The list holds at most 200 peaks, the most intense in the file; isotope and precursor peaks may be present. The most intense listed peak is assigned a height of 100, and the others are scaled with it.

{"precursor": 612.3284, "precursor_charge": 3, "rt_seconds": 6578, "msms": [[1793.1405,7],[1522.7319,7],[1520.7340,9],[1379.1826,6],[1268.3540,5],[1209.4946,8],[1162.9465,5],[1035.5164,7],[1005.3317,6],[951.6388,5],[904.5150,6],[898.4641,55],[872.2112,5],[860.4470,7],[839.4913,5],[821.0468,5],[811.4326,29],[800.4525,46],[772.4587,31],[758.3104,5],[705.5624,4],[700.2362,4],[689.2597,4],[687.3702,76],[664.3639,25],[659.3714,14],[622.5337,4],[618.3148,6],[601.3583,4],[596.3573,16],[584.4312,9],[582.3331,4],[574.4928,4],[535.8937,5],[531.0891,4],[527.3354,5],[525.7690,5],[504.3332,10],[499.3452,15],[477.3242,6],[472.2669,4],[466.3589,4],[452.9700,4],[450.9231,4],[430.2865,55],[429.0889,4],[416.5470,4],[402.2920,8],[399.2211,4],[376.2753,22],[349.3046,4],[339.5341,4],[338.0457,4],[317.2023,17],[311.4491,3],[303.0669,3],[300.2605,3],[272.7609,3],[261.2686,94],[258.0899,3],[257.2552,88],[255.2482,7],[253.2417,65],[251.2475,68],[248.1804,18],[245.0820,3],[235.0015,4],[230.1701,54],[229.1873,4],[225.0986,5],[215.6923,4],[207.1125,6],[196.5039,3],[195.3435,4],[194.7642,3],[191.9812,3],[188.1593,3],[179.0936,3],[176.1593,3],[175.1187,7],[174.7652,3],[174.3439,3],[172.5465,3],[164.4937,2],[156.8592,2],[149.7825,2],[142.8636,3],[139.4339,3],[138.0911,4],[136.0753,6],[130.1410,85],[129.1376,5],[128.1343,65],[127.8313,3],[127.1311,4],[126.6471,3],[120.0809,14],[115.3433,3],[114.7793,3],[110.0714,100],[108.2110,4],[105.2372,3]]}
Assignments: 110.0714 = imm. H | 130.1410 = tag reporter | 687.3702 = b4 | 128.1343 = tag reporter | 898.4641 = y5 | 430.2865 = b2 | 230.1701 = tag ion | 800.4525 = b5 | 772.4587 = a5 | 811.4326 = y4 | 664.3639 = y3 | 376.2753 = y1 | 317.2023 = b1 | 499.3452 = a3 | 659.3714 = a4 | 120.0809 = imm. F | 504.3332 = y2 | 402.2920 = a2 | 1035.5164 = y6 | 129.1376 = tag reporter | 527.3354 = b3 | 127.1311 = tag reporter
Suggested sequence: [TMT6plex]-SLPC[Carbamidomethyl]LHSFC[Carbamidomethyl]QK[TMT6plex] (0.99)
Molecular formula: C75[13C]8H133N19[15N]2O21S2 | Theoretical neutral mass: 1833.9635 Da | Error: -0.1 ppm | Matched intensity: 53% | Bond coverage: 10 of 10 | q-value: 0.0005 | Measured neutral mass: 1833.963 Da | Residues the ladder does not order: none

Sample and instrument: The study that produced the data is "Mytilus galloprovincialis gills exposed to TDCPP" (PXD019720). Organism(s): Mytilus galloprovincialis. The sample: run type: fraction series; material: gills; mixed conditions: control, solvent control (acetone) and TDCPP 10 µg/L at 7 and 28 days; extract: high pH reversed-phase peptide fraction; fraction: fraction 8. Proteolysis: trypsin. The instrument used was LTQ Orbitrap Elite.